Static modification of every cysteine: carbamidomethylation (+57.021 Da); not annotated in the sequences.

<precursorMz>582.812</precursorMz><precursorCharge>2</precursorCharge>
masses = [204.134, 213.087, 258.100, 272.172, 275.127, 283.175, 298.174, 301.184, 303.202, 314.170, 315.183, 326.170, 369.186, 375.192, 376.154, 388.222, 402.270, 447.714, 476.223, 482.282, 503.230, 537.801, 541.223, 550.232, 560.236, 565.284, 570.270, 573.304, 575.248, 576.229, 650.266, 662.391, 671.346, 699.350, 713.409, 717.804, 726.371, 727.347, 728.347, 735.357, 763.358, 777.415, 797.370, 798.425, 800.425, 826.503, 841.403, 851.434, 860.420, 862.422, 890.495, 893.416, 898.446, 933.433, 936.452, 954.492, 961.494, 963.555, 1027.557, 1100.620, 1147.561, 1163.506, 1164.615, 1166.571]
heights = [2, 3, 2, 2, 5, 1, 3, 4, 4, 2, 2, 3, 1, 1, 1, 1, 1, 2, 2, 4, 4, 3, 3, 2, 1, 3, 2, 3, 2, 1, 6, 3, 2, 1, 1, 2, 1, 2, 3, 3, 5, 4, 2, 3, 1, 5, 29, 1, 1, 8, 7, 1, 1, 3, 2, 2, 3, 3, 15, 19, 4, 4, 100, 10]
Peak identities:
ion	m/z
y2	204.134
b2	275.127
y3	303.202
internal IDM(ox)	376.154
y4	402.270
b4	503.230
b5	650.266
y6	662.391
a6	735.357
b6	763.358
y7	777.415
b7-CH4SO	798.425
y8-CH4SO	826.503
b7	862.422
y8	890.495
b8	961.494
y9-CH4SO	963.555
y9	1027.557
prec	1164.615
Top hit: HHIDM(ox)IVVGK
How sure: 99%
Chemical formula: C51H85N15O14S; Calculated monoisotopic mass: 1163.6121 Da; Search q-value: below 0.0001; From protein: Universal stress protein (Amuc_0071, B2ULC7)

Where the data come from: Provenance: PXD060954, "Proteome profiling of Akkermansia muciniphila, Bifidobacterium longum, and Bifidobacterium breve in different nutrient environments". Taxon: Akkermansia muciniphila ATCC BAA-835. Experimental condition: strain: ATCC BAA-835; treatment: monoculture; medium: BHI base medium; material: cell pellet; time: 24 h. Proteins were subjected to digestion with trypsin. Mass spectrometer used: timsTOF Pro.